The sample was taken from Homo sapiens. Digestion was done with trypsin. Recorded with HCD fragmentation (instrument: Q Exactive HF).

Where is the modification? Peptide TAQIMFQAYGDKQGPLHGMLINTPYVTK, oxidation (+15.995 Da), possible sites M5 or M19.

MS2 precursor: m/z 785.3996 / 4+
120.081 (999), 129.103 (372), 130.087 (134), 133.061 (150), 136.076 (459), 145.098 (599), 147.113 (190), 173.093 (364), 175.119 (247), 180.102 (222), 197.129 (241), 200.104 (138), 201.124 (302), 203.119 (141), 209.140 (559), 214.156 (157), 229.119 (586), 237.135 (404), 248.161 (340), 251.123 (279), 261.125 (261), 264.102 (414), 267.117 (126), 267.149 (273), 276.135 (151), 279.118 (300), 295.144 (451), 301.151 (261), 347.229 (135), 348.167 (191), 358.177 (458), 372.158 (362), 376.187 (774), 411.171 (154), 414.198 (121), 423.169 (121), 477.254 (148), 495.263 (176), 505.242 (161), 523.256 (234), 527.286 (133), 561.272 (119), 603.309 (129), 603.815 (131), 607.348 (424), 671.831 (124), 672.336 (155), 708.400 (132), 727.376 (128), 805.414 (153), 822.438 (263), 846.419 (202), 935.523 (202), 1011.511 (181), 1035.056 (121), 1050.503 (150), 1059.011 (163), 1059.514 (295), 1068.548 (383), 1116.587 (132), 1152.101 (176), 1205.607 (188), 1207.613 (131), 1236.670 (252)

The site is M5: TAQIM(+15.99)FQAYGDKQGPLHGMLINTPYVTK. The evidence from y(20)^2 at 1116.587, y(21)^2 at 1152.101 and y(11) at 1236.670 fits M5 and not M19.

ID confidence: 99%
Explained peaks: 120.081 F immonium | 129.103 y(1)-18 | 130.087 y(1)-17 | 136.076 Y immonium | 145.098 a(2) | 147.113 y(1) | 173.093 b(2) | 248.161 y(2) | 301.151 b(3) | 347.229 y(3) | 423.169 int(M(+15.99)FQ) | 561.272 b(5) | 607.348 y(5) | 708.400 y(6) | 805.414 y(7)-17 | 822.438 y(7) | 935.523 y(8) | 1035.056 y(19)^2 | 1116.587 y(20)^2 | 1152.101 y(21)^2 | 1207.613 y(22)-17^2 | 1236.670 y(11)